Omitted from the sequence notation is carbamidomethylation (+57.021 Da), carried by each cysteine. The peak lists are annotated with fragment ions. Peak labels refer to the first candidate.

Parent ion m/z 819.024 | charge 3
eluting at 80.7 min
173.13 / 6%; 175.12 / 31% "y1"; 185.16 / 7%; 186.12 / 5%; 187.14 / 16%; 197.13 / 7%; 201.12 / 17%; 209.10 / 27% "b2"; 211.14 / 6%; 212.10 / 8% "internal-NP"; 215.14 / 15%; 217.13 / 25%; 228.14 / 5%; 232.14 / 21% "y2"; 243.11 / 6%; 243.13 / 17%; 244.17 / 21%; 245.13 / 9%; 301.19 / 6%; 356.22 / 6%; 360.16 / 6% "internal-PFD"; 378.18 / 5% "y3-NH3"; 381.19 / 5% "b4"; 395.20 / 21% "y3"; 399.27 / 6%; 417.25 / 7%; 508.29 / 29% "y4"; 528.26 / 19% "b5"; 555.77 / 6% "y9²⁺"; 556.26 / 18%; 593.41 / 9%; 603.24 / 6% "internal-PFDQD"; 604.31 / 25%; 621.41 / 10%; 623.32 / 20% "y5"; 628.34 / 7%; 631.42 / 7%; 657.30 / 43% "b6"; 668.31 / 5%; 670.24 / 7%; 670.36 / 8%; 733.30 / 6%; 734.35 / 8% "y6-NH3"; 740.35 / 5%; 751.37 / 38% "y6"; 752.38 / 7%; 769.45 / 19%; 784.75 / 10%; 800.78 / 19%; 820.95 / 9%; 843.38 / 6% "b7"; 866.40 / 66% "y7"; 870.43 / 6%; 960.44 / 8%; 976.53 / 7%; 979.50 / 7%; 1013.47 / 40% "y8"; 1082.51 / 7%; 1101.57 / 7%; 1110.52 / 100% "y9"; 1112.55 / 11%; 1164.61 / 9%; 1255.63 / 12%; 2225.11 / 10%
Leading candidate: HATAFEWDTDGNPFDQDIYGR
Chance of being right: 0.99
Other contenders: nothing close
Molecular formula: C109H147N29O37
Monoisotopic mass: 2454.0513 Da
Intensity explained: 53%
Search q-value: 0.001
Observed mass: 2454.050 Da
Specificity: one end was not made by the enzyme
Order not fixed by the main ion series: H1-A2, T3-A4, D8-N12

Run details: Organism: Ovis aries. Recorded for this sample: material: primary lymphatic muscle cells (cultured); medium: DMEM high glucose with 10% fetal bovine serum; pooling: cells pooled from three sheep by leg of origin. enzyme=trypsin. Data acquired on Q Exactive.